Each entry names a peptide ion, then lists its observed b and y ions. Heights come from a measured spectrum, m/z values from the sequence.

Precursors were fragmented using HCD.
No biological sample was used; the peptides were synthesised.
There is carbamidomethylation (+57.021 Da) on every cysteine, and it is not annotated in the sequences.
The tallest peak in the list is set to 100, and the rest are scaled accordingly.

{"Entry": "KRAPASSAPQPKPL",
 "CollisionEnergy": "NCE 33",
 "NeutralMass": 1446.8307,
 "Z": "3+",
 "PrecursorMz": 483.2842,
 "msms": [[995.552, 4, "y10"], [994.543, 8, "b10"], [837.483, 2, "y8"], [769.432, 30, "b8"], [750.451, 3, "y7"], [698.394, 6, "b7"], [679.414, 33, "y6"], [611.362, 5, "b6"], [610.349, 3, "b12++"], [582.361, 3, "y5"], [524.330, 7, "b5"], [498.280, 4, "y10++"], [497.775, 8, "b10++"], [462.761, 1, "y9++"], [454.302, 48, "y4"], [433.746, 5, "b9++"], [385.219, 27, "b8++"], [375.729, 5, "y7++"], [357.250, 5, "y3"], [356.240, 2, "b3"], [349.701, 17, "b7++"], [340.211, 93, "y6++"], [306.185, 7, "b6++"], [285.203, 2, "b2"], [262.669, 6, "b5++"], [229.155, 100, "y2"], [227.655, 2, "y4++"], [132.102, 2, "y1"]]}

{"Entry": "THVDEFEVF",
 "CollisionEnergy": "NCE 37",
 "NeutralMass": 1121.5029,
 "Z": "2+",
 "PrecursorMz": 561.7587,
 "msms": [[957.431, 3, "b8"], [858.363, 54, "b7"], [729.320, 57, "b6"], [582.252, 66, "b5"], [453.209, 31, "b4"], [338.182, 49, "b3"], [265.155, 19, "y2"], [239.114, 79, "b2"], [166.086, 100, "y1"]]}

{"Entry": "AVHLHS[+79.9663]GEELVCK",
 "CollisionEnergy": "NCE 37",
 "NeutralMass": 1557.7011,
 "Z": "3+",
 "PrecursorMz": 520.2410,
 "msms": [[834.403, 7, "y7"], [777.381, 5, "y6"], [648.339, 16, "y5"], [569.734, 5, "y9++"], [558.315, 4, "b5"], [519.296, 16, "y4"], [456.192, 12, "b8++"], [421.256, 9, "b4"], [406.212, 28, "y3"], [308.172, 15, "b3"], [307.143, 100, "y2"], [171.113, 13, "b2"], [147.113, 39, "y1"]]}

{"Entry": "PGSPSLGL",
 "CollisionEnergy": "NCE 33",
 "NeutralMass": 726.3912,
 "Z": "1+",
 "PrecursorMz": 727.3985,
 "msms": [[630.346, 3, "y7"], [596.304, 10, "b7"], [573.324, 16, "y6"], [539.282, 26, "b6"], [486.292, 100, "y5"], [426.198, 24, "b5"], [389.239, 3, "y4"], [339.166, 10, "b4"], [302.207, 14, "y3"], [242.114, 40, "b3"], [189.123, 5, "y2"], [155.081, 5, "b2"], [132.102, 2, "y1"]]}